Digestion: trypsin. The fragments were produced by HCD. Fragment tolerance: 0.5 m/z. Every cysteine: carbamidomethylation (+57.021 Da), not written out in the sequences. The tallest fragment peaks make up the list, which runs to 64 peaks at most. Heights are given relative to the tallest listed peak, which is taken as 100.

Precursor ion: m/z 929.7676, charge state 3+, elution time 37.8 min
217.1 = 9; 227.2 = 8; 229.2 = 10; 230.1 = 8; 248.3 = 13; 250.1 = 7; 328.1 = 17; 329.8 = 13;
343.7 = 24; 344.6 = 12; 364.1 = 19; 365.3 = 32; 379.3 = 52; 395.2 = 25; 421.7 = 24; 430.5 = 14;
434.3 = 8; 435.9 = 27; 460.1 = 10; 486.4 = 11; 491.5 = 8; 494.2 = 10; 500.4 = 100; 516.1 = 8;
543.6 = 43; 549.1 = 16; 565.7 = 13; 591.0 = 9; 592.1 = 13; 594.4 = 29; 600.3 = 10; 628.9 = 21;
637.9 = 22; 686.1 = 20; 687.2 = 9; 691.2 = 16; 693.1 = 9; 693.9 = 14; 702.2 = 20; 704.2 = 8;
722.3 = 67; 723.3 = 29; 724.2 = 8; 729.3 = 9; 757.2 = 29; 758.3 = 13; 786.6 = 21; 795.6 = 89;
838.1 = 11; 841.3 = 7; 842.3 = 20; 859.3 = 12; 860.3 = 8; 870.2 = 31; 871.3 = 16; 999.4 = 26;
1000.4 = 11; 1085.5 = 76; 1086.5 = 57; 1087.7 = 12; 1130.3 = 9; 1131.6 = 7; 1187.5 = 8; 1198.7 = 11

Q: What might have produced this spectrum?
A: NYRDHAIEMGSEADIPEHPMVFTK
Est. probability: 0.99

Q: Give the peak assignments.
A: 250.1 -> a2+, 343.7 -> b5++, 379.3 -> b6++, 395.2 -> y3+, 434.3 -> b3+, 435.9 -> b7++, 494.2 -> y4+, 500.4 -> b8++, 549.1 -> b4+, 565.7 -> b9++, 594.4 -> b10++, 686.1 -> b5+, 687.2 -> b5+ iso1, 693.1 -> y12++ or b12-H2O++, 702.2 -> b12++, 722.3 -> y6+, 723.3 -> y6+ iso1, 757.2 -> b6+ or y13++, 795.6 -> b14++, 841.3 -> y7-H2O+, 859.3 -> y7+, 860.3 -> y7+ iso1, 870.2 -> b7+, 871.3 -> b7+ iso1, 999.4 -> b8+, 1000.4 -> b8+ iso1, 1085.5 -> y9+, 1086.5 -> y9+ iso1, 1130.3 -> b9+, 1187.5 -> b10+, 1198.7 -> y10+

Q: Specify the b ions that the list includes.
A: b3, b4, b5, b6, b7, b8, b9, b10, b12 and b14.

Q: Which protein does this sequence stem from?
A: Oxaloacetate tautomerase YisK (yisK, O06724), residues 100 to 123.

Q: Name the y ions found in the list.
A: y3, y4, y6, y7, y9 and y10.